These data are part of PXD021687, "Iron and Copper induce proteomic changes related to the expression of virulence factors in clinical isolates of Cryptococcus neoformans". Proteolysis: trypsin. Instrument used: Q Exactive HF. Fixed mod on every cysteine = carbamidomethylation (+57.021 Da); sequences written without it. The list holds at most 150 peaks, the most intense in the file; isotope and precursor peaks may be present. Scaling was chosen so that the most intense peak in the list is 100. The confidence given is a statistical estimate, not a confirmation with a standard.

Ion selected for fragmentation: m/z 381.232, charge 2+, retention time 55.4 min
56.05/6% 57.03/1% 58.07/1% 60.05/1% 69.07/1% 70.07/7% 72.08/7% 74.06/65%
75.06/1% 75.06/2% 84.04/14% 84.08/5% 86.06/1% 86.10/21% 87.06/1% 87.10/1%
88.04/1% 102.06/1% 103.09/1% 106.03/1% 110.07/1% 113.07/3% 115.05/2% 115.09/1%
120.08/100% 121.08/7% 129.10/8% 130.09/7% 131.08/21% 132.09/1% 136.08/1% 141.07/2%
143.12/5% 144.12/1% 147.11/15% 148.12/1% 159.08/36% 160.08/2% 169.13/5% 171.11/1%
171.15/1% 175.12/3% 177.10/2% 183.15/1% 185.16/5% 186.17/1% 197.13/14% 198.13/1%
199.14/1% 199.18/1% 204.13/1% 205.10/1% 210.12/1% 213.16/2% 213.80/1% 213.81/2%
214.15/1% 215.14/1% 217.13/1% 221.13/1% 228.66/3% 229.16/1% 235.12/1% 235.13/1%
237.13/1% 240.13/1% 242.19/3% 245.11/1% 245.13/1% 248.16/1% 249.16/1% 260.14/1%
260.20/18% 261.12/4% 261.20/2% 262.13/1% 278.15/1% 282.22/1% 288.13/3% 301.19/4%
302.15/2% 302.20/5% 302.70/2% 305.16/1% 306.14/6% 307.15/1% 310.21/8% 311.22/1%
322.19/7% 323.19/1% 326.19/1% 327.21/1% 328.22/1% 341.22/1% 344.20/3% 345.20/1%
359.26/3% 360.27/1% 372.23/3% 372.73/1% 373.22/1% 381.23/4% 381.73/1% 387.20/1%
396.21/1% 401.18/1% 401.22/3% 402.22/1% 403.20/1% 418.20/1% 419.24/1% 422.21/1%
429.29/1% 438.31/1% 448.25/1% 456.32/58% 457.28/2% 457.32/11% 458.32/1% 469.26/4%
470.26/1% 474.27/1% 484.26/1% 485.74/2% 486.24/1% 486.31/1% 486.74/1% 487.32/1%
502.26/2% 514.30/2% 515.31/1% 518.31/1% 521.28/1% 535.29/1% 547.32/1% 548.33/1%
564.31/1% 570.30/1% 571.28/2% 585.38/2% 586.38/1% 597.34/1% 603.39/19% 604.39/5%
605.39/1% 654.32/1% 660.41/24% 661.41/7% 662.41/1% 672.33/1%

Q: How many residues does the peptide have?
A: Residue count: 7.

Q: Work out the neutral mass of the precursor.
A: 760.449 Da, obtained as 2 × (m/z − 1.00728).

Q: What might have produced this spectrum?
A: TGFPVIK
Conf.: 99%

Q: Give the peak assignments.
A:
- immonium P, 70.07
- immonium V, 72.08
- a1, 74.06
- a1 M+1, 75.06
- immonium K-NH3, 84.08
- immonium L/I, 86.10
- immonium L/I M+1, 87.10
- immonium F, 120.08
- immonium F M+1, 121.08
- y1-H2O, 129.10
- y1-NH3, 130.09
- a2, 131.08
- a2 M+1, 132.09
- b2-H2O, 141.07
- y1, 147.11
- y1 M+1, 148.12
- b2, 159.08
- b2 M+1, 160.08
- int PV-CO, 169.13
- int GF-CO, 177.10
- int VI-CO, 185.16
- int VI-CO M+1, 186.17
- int PV, 197.13
- int PV M+1, 198.13
- int GF, 205.10
- int VI, 213.16
- int FP-CO, 217.13
- y4²⁺, 228.66
- y4²⁺ M+1, 229.16
- y2-H2O, 242.19
- int FP, 245.13
- y2, 260.20
- y2 M+1, 261.20
- a3, 278.15
- b3-H2O, 288.13
- int GFP, 302.15
- y5²⁺, 302.20
- y5²⁺ M+1, 302.70
- b3, 306.14
- b3 M+1, 307.15
- int PVI, 310.21
- int PVI M+1, 311.22
- int FPV, 344.20
- int FPV M+1, 345.20
- y3, 359.26
- y3 M+1, 360.27
- precursor-H2O²⁺, 372.23
- precursor-H2O²⁺ M+1, 372.73
- precursor²⁺, 381.23
- precursor²⁺ M+1, 381.73
- int GFPV, 401.22
- int GFPV M+1, 402.22
- b4, 403.20
- y4-H2O, 438.31
- y4, 456.32
- int FPVI, 457.28
- y4 M+1, 457.32
- y4 M+2, 458.32
- a5, 474.27
- b5-H2O, 484.26
- b5, 502.26
- b6-H2O, 597.34
- y5, 603.39
- y5 M+1, 604.39
- y5 M+2, 605.39
- y6, 660.41
- y6 M+1, 661.41
- y6 M+2, 662.41
Likely co-fragmented peptide: GIREDTFFR/3 at m/z 380.86, with b2 171.11, y1 175.12, y2 322.19, b3 327.21, y3 469.26, y4 570.30, b5 571.28, b6 672.33